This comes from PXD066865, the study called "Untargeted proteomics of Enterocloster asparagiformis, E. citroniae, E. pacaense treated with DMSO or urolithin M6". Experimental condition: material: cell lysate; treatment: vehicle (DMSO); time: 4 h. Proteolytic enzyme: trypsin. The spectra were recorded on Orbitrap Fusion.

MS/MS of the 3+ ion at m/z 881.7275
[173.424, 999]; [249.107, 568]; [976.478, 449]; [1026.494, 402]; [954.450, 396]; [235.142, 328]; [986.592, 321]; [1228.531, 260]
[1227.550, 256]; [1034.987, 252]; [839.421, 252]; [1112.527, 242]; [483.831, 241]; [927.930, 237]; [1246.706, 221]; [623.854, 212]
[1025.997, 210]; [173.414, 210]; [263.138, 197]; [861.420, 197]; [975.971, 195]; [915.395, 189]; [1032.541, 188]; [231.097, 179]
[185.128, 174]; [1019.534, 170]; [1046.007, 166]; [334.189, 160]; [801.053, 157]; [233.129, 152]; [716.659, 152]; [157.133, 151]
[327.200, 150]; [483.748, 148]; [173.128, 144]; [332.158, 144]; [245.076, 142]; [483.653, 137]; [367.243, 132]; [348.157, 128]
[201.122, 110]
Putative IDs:
  YVEDFFEALGSSADSADSSRFLTE - 90%
Modifications: none
Formula: C116H167N27O44
Precursor mass error: -2.0 ppm
Stretches of unproven order: Y1-V2, E3-A13, S15-A16, S18-L22, T23-E24
Explained peaks: 231.097: y2-H2O, 235.142: a2, 249.107: y2, 263.138: b2, 348.157: int(FEA), 839.421: y7, 954.450: y8, 1112.527: y10, 1227.550: y11